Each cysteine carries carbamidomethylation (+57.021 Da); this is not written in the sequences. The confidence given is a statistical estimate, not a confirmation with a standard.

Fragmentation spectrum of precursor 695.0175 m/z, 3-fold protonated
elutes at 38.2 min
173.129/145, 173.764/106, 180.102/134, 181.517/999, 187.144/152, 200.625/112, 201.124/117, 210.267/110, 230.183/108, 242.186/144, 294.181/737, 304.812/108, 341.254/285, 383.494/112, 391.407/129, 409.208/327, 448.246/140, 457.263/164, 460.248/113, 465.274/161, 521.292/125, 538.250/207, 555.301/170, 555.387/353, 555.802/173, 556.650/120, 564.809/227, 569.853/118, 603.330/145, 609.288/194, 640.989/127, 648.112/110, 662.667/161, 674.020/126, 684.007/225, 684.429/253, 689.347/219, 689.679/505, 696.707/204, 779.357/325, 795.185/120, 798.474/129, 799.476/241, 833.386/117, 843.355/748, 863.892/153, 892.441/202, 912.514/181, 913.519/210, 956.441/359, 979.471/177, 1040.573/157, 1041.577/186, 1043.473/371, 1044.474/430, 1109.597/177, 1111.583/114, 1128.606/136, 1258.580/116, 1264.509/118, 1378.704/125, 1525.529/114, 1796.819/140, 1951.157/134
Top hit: KLVTLENNQSLM(ox)SAEDFK
Probability correct: 0.99
Modifications: oxidation on M12
Formula: C89H147N23O32S
Mass error: +0.2 ppm
Explained intensity: 55%
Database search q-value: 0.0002
Protein: Uncharacterized protein (CHLRE_13g564400v5, A8HRH3)
Protein positions: 334-351
Species: Chlamydomonas reinhardtii
Order not fixed by the main ion series: K1-L2, T4-L5, M12-S13, F17-K18
Matched peaks: y7 = 843.355 | y2 = 294.181 | precursor-NH3+++ iso1 = 689.679 | y9 iso1 = 1044.474 | y9 = 1043.473 | y8 = 956.441 | b5 = 555.387 | y3 = 409.208 | y7-CH4SO = 779.357 | b3 = 341.254 | b6 = 684.429 | precursor-NH3+++ = 689.347 | b8 iso1 = 913.519 | y4 = 538.250 | y8-CH4SO = 892.441 | y5 = 609.288 | b9 iso1 = 1041.577 | b8 = 912.514 | b10-H2O = 1109.597 | y9-CH4SO = 979.471 | b10-H2O++ iso1 = 555.802 | b10-H2O++ = 555.301 | b9 = 1040.573 | b2 = 242.186 | b8-NH3++ = 448.246 | b7 = 798.474

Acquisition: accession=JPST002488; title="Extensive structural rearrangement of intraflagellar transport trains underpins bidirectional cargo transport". Sample from Chlamydomonas reinhardtii. Experimental condition: strain: CC-4422 (dhc1b-3, mt+); genotype: dhc1b-3 temperature-sensitive dynein-2 heavy chain mutant; material: cilia; treatment: 34 °C for 10 hours, in situ DSSO cross-linking; medium: Tris-acetate-phosphate (TAP); extract: DSSO cross-linked peptides, size exclusion chromatography fraction; fraction: SEC C4. Peptides were produced with trypsin as the protease. Mass spectrometer used: Orbitrap Eclipse.